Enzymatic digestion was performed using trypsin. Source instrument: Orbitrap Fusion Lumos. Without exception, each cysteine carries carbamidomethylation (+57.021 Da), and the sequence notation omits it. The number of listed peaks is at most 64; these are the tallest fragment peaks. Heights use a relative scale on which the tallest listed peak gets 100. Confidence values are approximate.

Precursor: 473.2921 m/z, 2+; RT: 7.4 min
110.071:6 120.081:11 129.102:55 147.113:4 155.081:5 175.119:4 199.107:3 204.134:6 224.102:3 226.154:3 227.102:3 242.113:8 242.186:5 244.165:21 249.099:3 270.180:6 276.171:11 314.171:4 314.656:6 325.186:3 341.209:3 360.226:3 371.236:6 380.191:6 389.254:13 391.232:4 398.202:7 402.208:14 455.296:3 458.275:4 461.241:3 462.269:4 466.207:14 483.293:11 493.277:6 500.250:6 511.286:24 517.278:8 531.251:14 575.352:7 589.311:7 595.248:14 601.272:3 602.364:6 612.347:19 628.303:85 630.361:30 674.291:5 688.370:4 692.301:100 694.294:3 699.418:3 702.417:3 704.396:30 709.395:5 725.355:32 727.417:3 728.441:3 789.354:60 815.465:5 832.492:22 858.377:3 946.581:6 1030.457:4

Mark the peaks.
147.113: y1 | 244.165: y2 | 391.232: y3 | 462.269: y4 | 575.352: y5 | 704.396: y6 | 832.492: y7 | 242.186: b2 | 702.417: b6 | 129.102: y1-H2O | 226.154: y2-H2O | 815.465: y7-NH3 | 120.081: imm(F)

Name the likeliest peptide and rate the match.
LKEIAFPK
Probability: 99%

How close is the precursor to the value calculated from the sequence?
The m/z should be 473.2920 in theory, so the error is +0.2 ppm.

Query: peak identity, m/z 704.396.
The ion y6 accounts for m/z 704.396: the last 6 residues (EIAFPK), charge 1+.